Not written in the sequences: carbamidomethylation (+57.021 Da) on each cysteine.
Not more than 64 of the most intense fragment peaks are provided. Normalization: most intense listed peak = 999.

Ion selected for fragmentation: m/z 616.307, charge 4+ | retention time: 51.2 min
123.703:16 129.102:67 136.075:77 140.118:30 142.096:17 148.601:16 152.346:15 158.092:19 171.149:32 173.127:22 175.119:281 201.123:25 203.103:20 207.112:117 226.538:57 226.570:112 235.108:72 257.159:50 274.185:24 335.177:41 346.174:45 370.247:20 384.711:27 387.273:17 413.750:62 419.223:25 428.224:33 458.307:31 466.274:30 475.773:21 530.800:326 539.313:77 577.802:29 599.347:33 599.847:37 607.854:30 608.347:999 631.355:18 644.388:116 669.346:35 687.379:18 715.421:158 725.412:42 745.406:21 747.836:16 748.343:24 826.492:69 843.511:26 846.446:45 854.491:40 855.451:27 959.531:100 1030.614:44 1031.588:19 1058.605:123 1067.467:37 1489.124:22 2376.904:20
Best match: HRVFEVSLADLQGDEDNAYRK
Confidence: probable, 90%
Modified residues: none | Formula: C106H164N32O36 | Calculated mass: 2461.1986 Da | Taxon: Arabidopsis thaliana | Neutral mass: 2461.199 Da
Labelled peaks:
y3 466.274
y9 1067.467
y13^2 747.836
b5 669.346
b5^2 335.177
b6^2 384.711
b7 855.451
b7^2 428.224
b10^2 577.802
y1-H2O 129.102
b7-H2O^2 419.223
b8-H2O^2 475.773
imm Y 136.075
y13^2 M+1 748.343

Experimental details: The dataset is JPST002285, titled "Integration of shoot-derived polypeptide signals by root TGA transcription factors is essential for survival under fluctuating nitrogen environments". This one is from Arabidopsis thaliana. Proteins were proteolysed with trypsin. MS/MS on Orbitrap Exploris 480, fragmentation by HCD.